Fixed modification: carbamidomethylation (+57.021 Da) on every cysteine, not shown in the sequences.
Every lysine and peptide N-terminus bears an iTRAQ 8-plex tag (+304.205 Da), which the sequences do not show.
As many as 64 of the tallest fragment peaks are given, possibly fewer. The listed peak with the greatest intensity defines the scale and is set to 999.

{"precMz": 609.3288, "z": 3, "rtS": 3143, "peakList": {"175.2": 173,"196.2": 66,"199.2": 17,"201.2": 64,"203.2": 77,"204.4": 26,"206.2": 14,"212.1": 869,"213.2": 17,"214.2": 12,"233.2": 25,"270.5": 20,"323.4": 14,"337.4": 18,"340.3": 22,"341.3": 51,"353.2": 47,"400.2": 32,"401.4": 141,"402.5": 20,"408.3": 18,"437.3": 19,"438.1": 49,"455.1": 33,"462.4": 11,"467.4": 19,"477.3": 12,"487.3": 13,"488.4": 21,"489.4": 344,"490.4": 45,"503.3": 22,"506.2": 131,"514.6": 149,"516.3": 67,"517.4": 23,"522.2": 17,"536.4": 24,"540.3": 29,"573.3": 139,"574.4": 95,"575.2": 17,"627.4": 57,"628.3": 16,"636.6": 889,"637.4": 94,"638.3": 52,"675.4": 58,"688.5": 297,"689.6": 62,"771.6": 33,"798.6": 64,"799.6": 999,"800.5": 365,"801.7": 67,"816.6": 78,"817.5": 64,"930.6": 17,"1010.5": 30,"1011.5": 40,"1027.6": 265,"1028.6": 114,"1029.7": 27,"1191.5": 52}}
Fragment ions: 175.2 = y1, 401.4 = y3, 516.3 = y4, 573.3 = y5, 688.5 = y6, 816.6 = y7, 930.6 = y8, 1027.6 = y9, 514.6 = y9++, 489.4 = b2, 636.6 = b3, 799.6 = b4, 506.2 = b6++, 627.4 = b8++, 798.6 = y7-H2O, 771.6 = a4, 402.5 = y3 iso1, 490.4 = b2 iso1, 517.4 = y4 iso1, 637.4 = b3 iso1, 689.6 = y6 iso1, 800.5 = b4 iso1, 1028.6 = y9 iso1
Ranking:
1. LAFYPNQDGDILR (99%)
Calculated monoisotopic mass: 1824.9677 Da; Error: -1.7 ppm; Intensity explained: 67%; Backbone bonds with an ion: 10 of 12; Protein: GTPase activating protein and VPS9 domains 1 (Gapvd1, A0A8I5Y674); Measured neutral mass: 1824.965 Da

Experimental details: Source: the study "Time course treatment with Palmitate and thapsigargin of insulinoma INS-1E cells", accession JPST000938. Source species: Rattus rattus. The sample: material: INS-1E insulinoma cells; strain: INS-1E. The peptides come from proteins digested with trypsin. Tandem mass spectra were obtained on LTQ Orbitrap Velos by means of CID fragmentation. Fragment m/z values are accurate only to about 0.5.